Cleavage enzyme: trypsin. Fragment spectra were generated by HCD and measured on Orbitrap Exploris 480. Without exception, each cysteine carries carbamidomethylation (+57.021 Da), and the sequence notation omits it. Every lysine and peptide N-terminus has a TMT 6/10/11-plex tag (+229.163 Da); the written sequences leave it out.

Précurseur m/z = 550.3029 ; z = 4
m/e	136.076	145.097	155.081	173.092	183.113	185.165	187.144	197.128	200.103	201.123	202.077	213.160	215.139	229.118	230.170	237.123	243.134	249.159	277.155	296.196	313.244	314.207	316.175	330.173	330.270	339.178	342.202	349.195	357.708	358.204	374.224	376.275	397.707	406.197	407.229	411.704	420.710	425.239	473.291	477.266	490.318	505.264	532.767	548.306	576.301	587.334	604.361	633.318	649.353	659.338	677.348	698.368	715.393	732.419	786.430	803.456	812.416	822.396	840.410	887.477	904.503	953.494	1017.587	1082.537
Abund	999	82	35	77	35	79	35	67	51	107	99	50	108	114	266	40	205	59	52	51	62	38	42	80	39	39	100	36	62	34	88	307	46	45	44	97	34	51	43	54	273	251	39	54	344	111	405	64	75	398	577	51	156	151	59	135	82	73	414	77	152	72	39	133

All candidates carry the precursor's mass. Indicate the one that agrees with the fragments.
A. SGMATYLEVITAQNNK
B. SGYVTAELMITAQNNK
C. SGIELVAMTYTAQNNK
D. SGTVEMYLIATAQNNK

Option: A; peptide: SGMATYLEVITAQNNK. Series b and y, matched ions: 14 for A, 8 for B, 7 for C and 7 for D.

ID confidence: almost certain
Ions assigned:
Imm-Y: 136.08
internal AT-CO: 145.10
internal AT-H2O: 155.08
internal AT: 173.09
internal VI-CO: 185.17
internal IT-CO: 187.14
internal IT-H2O: 197.13
internal AQ: 200.10
internal EV-CO: 201.12
internal VI: 213.16
internal IT: 215.14
internal EV: 229.12
tag ion: 230.17
internal LE: 243.13
internal YL-CO: 249.16
internal YL: 277.16
internal VIT-H2O: 296.20
internal VIT: 314.21
internal LEV: 342.20
y4-NH3++: 358.20
b2+: 374.22
y1+: 376.28
internal YLE: 406.20
y2-NH3+: 473.29
a3+: 477.27
y2+: 490.32
b3+: 505.26
a4+: 548.31
b4+: 576.30
y3-NH3+: 587.33
y3+: 604.36
a5+: 649.35
b5-H2O+: 659.34
b5+: 677.35
y4-NH3+: 715.39
y4+: 732.42
y5-NH3+: 786.43
y5+: 803.46
a6+: 812.42
b6-H2O+: 822.40
b6+: 840.41
y6-NH3+: 887.48
y6+: 904.50
b7+: 953.49
y7+: 1017.59
b8+: 1082.54